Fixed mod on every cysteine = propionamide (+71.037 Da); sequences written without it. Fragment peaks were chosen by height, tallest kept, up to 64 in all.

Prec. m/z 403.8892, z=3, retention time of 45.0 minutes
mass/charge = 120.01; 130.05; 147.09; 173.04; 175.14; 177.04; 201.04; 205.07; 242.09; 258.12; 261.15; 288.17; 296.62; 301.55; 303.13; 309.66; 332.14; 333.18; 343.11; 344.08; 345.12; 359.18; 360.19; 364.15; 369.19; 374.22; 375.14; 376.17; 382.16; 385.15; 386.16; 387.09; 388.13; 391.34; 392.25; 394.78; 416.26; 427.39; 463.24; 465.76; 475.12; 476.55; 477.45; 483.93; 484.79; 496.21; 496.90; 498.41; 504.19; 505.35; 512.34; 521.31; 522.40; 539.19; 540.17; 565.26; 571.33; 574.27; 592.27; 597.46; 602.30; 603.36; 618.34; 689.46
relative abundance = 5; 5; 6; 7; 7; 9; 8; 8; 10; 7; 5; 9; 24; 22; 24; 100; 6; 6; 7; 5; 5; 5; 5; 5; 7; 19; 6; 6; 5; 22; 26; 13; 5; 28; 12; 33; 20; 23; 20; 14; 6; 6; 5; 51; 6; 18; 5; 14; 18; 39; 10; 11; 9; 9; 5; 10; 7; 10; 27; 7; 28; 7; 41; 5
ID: TVYVEPFINK - firm
Monoisotopic mass: 1208.6441 Da
Share of listed intensity explained: 37%
Bond coverage: 8 of 9
Observed mass: 1208.646 Da
Residues the ladder does not order: T1-V2
Marked peaks: 147.09 = y1 +K, 261.15 = y2 +N, 374.22 = y3 +I, 521.31 = y4 +F, 618.34 = y5 +P, 309.66 = y5++, 505.35 = y8++ +YVE, 201.04 = b2 +TV, 364.15 = b3 +Y, 463.24 = b4 +V, 592.27 = b5 +E, 296.62 = b5++, 689.46 = b6 +P, 130.05 = y1-NH3, 574.27 = b5-H2O, 120.01 = immonium F, 375.14 = y3 isotope

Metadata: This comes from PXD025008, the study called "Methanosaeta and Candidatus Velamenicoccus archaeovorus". Sample details: run type: fraction series; organism: Methanosaeta and Candidatus Velamenicoccus archaeovorus (enrichment culture); material: cells; medium: methanogenic medium with limonene as carbon source; extract: 10 000 S pellet (10kS cells); fraction: gel slice 10. The digest was prepared with trypsin. Recorded with CID fragmentation (instrument: LTQ Orbitrap Velos). Fragments were measured at unit resolution, so match them within 0.5 m/z.